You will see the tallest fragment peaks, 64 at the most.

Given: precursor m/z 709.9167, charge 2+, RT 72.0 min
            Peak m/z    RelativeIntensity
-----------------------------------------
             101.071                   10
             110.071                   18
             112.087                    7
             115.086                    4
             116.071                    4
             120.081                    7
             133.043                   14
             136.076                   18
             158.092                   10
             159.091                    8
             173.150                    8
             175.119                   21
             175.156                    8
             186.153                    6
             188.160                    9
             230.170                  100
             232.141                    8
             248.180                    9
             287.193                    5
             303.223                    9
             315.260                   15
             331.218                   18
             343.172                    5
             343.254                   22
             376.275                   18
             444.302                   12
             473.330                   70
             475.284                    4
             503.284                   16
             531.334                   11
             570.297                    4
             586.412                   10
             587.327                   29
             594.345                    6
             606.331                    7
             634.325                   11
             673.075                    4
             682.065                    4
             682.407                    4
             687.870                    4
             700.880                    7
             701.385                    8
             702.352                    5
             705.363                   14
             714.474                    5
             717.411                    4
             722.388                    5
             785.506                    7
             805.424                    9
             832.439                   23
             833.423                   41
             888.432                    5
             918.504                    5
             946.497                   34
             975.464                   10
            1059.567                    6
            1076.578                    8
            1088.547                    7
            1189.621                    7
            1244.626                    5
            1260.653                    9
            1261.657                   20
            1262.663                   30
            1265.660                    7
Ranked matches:
* (tmt)-LC(cam)MAQLPK(tmt)	0.99
PTMs: a TMT 6/10/11-plex tag on the N-terminus, carbamidomethylation on C2 and a TMT 6/10/11-plex tag on K8
Formula: C57[13C]8H113N13[15N]2O15S2
Matched intensity: 50%
Bonds covered: 7 of 7
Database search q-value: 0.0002
Precursor neutral mass: 1417.819 Da
Labelled peaks: y1 +K(tmt) (376.28), y2 +P (473.33), y3 +L (586.41), y4 +Q (714.47), y5 +A (785.51), y7 +C(cam)M (1076.58), b1 +(tmt)-L (343.25), b2 +C(cam) (503.28), b3 +M (634.33), b4 +A (705.36), b5 +Q (833.42), b6 +L (946.50), a1 (315.26), a2 (475.28), a3 (606.33), a5 (805.42), a6 (918.50), immonium Q (101.07), immonium C(cam) (133.04), intact tag (230.17)

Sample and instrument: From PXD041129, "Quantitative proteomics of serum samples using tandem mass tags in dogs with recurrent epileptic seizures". The specimen is from Canis lupus. Digestion was done with trypsin. Instrument = Q Exactive.